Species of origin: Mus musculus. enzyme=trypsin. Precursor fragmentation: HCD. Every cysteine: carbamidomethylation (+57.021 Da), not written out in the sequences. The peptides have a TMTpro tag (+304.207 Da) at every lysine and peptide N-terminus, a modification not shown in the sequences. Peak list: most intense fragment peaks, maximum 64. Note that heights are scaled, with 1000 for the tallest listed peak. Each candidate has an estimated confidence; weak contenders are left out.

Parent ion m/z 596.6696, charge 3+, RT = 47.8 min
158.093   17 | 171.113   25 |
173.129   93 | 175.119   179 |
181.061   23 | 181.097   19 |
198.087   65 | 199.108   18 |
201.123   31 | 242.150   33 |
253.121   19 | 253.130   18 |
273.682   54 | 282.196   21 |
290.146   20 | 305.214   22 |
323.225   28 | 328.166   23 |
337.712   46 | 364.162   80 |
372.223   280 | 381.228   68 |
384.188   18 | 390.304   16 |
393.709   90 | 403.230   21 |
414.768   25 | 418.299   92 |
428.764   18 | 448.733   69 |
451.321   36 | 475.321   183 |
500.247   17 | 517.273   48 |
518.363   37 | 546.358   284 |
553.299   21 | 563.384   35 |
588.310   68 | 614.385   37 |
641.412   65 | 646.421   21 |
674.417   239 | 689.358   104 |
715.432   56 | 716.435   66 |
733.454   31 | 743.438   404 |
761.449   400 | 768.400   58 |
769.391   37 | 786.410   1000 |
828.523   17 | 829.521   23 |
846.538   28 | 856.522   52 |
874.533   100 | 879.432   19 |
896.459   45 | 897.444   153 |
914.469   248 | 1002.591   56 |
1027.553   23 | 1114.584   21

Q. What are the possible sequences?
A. {"LGAQSIQPTANLDR": "99%"}

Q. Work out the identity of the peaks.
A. y1-NH3 at 158.093, int PT-CO at 171.113, int SI-CO at 173.129, y1 at 175.119, int PT-H2O at 181.097, int PT at 199.108, int SI at 201.123, int IQ at 242.150, y2 at 290.146, cleaved tag at 305.214, int PTAN at 384.188, a1 at 390.304, y7++ at 393.709, y3 at 403.230, b1 at 418.299, y8-H2O++ at 448.733, b2 at 475.321, y4-NH3 at 500.247, y4 at 517.273, a3 at 518.363, b3 at 546.358, y5 at 588.310, a4 at 646.421, b4 at 674.417, y6 at 689.358, a5 at 733.454, b5-H2O at 743.438, b5 at 761.449, y7-H2O at 768.400, y7-NH3 at 769.391, y7 at 786.410, a6 at 846.538, b6-H2O at 856.522, b6 at 874.533, y8-H2O at 896.459, y8-NH3 at 897.444, y8 at 914.469, b7 at 1002.591, y9 at 1027.553, y10 at 1114.584

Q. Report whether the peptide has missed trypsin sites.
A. None present.

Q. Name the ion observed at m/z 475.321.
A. m/z 475.321: b2, the first 2 residues (LG), charge 1+.